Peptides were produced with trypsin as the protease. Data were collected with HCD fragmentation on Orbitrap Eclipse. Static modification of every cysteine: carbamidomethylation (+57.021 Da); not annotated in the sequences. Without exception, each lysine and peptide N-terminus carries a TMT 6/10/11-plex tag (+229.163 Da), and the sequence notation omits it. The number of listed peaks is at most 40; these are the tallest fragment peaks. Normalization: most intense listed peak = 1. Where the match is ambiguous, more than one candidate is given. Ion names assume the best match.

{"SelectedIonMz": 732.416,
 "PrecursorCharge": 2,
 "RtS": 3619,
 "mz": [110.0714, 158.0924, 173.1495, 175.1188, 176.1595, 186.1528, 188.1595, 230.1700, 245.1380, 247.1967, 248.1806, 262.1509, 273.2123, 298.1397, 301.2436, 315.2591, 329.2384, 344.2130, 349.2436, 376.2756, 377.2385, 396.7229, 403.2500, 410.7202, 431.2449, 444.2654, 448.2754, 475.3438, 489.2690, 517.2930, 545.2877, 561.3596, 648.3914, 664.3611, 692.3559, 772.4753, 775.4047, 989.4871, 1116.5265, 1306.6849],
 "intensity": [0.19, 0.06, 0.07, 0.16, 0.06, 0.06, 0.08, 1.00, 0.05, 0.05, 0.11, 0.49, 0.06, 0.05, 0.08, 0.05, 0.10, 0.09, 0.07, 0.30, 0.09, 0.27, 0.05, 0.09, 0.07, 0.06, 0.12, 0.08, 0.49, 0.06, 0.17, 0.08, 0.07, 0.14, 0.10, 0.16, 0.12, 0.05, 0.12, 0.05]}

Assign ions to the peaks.
376.2756,y(1)
475.3438,y(2)
772.4753,y(5)
517.2930,y(7)²⁺
344.2130,b(1)
431.2449,b(2)
545.2877,b(3)
692.3559,b(4)
989.4871,b(7)
403.2500,a(2)
664.3611,a(4)
298.1397,PAE internal
230.1700,tag ion

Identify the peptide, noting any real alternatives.
NSNFPAEVK
Posterior probability: 0.99
Could also be: none found

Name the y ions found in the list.
y1, y2, y5 and y7.

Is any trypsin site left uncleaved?
No.

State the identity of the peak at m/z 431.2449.
The ion observed at m/z 431.2449 is b(2). It represents the first 2 residues (NS), charge 1+.